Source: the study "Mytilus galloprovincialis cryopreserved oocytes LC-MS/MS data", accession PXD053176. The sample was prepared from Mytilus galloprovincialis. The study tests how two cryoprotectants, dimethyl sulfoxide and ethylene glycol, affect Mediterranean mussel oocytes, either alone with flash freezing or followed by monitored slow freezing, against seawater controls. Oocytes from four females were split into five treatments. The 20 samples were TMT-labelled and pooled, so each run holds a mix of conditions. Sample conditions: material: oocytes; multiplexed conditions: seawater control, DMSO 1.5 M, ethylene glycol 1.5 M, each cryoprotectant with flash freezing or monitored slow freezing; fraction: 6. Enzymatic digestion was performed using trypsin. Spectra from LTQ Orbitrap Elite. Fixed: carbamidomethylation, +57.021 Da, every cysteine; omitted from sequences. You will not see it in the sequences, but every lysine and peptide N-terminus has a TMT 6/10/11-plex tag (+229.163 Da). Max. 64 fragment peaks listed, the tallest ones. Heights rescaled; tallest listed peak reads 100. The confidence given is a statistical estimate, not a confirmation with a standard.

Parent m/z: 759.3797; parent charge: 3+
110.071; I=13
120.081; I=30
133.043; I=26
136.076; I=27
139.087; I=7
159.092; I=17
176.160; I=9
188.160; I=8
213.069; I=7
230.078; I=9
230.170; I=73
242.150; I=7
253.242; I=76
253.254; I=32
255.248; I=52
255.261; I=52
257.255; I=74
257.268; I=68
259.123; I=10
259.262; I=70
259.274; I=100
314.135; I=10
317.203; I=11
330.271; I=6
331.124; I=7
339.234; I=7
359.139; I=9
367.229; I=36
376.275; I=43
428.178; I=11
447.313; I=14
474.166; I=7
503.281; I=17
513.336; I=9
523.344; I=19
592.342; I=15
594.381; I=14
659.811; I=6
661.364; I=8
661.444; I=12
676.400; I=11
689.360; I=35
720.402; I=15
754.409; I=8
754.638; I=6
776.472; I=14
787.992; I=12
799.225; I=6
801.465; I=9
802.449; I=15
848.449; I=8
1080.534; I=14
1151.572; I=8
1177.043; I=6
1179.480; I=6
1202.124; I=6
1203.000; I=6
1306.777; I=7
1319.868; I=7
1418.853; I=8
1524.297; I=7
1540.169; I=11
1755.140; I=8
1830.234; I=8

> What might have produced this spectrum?
SWWLYDAENQCAFK
Confidence in the match: 0.99

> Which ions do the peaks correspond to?
120.081: immonium F | 133.043: immonium C(cam) | 136.076: immonium Y | 159.092: immonium W | 230.170: intact tag | 317.203: b1 | 376.275: y1 | 503.281: b2 | 523.344: y2 | 594.381: y3 | 661.364: a3 | 689.360: b3 | 754.409: y4 | 802.449: b4 | 1080.534: b6 | 1151.572: b7

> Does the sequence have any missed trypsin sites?
Zero missed sites.

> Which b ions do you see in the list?
b1, b2, b3, b4, b6 and b7.

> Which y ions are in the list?
y1, y2, y3 and y4.

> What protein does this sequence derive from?
Large ribosomal subunit protein uL13m (MGAL_10B000101, A0A8B6GDZ9), residues 15 to 28.